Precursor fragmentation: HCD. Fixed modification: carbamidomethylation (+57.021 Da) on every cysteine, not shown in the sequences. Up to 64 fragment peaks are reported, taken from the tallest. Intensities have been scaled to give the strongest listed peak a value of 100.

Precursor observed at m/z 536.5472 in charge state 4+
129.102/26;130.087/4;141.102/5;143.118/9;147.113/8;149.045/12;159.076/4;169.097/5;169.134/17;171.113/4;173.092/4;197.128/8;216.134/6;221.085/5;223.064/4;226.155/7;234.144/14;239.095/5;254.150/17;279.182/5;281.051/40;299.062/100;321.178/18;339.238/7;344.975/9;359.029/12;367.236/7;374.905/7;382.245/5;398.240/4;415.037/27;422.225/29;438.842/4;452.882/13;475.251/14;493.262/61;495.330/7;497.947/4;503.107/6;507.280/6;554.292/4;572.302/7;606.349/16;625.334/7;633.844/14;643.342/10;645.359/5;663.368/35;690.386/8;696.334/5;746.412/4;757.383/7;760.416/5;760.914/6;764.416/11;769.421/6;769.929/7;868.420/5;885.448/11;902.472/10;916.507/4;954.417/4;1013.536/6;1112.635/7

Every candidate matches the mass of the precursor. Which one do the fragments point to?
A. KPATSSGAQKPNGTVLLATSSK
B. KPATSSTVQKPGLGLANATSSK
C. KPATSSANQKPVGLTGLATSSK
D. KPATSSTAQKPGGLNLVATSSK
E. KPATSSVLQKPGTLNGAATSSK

Result: C, KPATSSANQKPVGLTGLATSSK.

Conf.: confident
Assigned peaks: 147.113 -> y1 | 234.144 -> y2 | 321.178 -> y3 | 422.225 -> y4 | 493.262 -> y5 | 606.349 -> y6 | 663.368 -> y7 | 764.416 -> y8 | 226.155 -> b2 | 398.240 -> b4 | 572.302 -> b6 | 643.342 -> b7 | 757.383 -> b8 | 885.448 -> b9 | 1013.536 -> b10 | 633.844 -> b13^2+ | 690.386 -> b14^2+ | 769.421 -> b16^2+ | 129.102 -> y1-H2O | 130.087 -> y1-NH3 | 216.134 -> y2-H2O | 475.251 -> y5-H2O | 645.359 -> y7-H2O | 746.412 -> y8-H2O | 916.507 -> y10-H2O | 1112.635 -> y12-H2O | 279.182 -> b3-H2O | 554.292 -> b6-H2O | 625.334 -> b7-H2O | 868.420 -> b9-NH3 | 760.416 -> b16-H2O^2+ | 760.914 -> b16-NH3^2+ | 141.102 -> internal PA-CO | 143.118 -> internal GL-CO | 159.076 -> internal SA | 169.097 -> internal PA | 169.134 -> internal PV-CO | 171.113 -> internal GL | 173.092 -> internal AT | 197.128 -> internal PV | 254.150 -> internal PVG | 367.236 -> internal PVGL | 382.245 -> internal KPVG | 769.929 -> b16^2+ 13C